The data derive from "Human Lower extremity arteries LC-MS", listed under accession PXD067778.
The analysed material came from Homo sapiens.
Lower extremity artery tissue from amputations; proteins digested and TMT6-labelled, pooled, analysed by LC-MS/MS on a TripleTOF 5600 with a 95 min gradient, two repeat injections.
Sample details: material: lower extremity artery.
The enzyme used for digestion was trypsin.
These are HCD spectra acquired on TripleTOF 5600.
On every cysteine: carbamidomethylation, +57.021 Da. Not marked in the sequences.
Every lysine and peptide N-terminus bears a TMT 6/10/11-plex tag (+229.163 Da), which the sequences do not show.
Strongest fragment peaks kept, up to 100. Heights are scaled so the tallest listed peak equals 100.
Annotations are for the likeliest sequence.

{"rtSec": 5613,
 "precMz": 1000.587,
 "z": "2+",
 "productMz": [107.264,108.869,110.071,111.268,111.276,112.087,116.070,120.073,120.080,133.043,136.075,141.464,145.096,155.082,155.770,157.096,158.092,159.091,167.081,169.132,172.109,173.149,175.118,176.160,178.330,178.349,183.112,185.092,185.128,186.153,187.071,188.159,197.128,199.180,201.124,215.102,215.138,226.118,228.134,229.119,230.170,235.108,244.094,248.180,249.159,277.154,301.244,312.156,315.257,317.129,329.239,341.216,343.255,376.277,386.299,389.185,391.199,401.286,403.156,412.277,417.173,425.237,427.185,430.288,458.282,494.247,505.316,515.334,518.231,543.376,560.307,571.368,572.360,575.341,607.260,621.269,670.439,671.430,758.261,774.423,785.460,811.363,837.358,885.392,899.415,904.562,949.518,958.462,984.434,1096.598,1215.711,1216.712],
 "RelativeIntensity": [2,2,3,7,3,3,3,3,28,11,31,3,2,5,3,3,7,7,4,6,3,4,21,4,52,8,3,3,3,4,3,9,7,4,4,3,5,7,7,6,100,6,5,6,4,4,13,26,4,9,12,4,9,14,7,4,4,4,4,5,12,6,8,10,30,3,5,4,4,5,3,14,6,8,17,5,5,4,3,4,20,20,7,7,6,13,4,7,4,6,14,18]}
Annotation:
* 230.170 = cleaved tag
* 136.075 = immonium Y
* 458.282 = b2
* 312.156 = internal VDP
* 175.118 = y1
* 785.460 = b5
* 1216.712 = y10 M+1
* 1215.711 = y10
* 571.368 = b3
* 904.562 = y7
* 301.244 = a1
* 329.239 = b1
* 430.288 = a2
* 427.185 = internal DPVD
* 158.092 = y1-NH3
* 1096.598 = b8
* 425.237 = internal IVDP
* 543.376 = a3
* 670.439 = b4
* 391.199 = internal YLN
* 515.334 = y4
* 341.216 = internal LNL
* 401.286 = y3
* 112.087 = immonium R-NH3
Putative IDs:
#1 VEIVDPVDIYLNLLR | 99%
Modifications: only the fixed ones
Theoretical neutral mass: 1999.1557 Da
Backbone bonds with an ion: 9 of 14
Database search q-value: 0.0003
Source protein: Phosphoglucomutase-like protein 5 (PGM5, Q15124)
Position in protein: 191-205
Species: Homo sapiens
Neutral mass: 1999.159 Da
Order not fixed by the main ion series: P6-D8, I9-L11